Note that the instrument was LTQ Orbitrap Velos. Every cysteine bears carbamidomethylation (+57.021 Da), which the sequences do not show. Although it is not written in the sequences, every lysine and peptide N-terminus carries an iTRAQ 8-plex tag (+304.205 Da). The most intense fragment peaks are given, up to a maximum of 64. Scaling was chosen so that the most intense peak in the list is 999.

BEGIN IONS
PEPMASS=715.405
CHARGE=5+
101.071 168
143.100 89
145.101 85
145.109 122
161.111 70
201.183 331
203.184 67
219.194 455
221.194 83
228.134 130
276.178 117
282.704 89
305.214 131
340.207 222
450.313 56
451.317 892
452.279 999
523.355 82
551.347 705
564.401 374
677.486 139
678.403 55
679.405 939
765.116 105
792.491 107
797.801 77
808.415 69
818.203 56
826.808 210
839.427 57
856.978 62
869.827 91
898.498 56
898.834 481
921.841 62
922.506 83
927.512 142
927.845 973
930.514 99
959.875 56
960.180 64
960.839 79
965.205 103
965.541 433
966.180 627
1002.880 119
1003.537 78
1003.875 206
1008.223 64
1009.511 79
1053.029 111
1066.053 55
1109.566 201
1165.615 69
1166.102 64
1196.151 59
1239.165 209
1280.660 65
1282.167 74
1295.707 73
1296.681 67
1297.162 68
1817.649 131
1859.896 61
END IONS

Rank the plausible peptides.
FVQISSESVKFKDEDEDLIK, almost certain

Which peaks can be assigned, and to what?
y1: 451.317
y2: 564.401
y2++: 282.704
y3: 677.486
y7: 1165.615
y9++: 856.978
y10++: 930.514
y12+++: 797.801
y13+++: 826.808
y14+++: 869.827
y15+++: 898.834
y17+++: 965.541
y18+++: 1008.223
b1: 452.279
b2: 551.347
b3: 679.405
b4: 792.491
b16+++: 927.845
b17+++: 966.180
b18+++: 1003.875
y14-NH3++: 1295.707
a2: 523.355
int. VQ: 228.134
imm. Q: 101.071
cleaved tag: 305.214

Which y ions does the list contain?
y1, y2, y3, y7, y9, y10, y12, y13, y14, y15, y17 and y18.

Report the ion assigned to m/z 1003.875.
m/z 1003.875 is assigned as b18+++, that is, the first 18 residues (FVQISSESVKFKDEDEDL), charge 3+.

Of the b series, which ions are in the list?
b1, b2, b3, b4, b16, b17 and b18.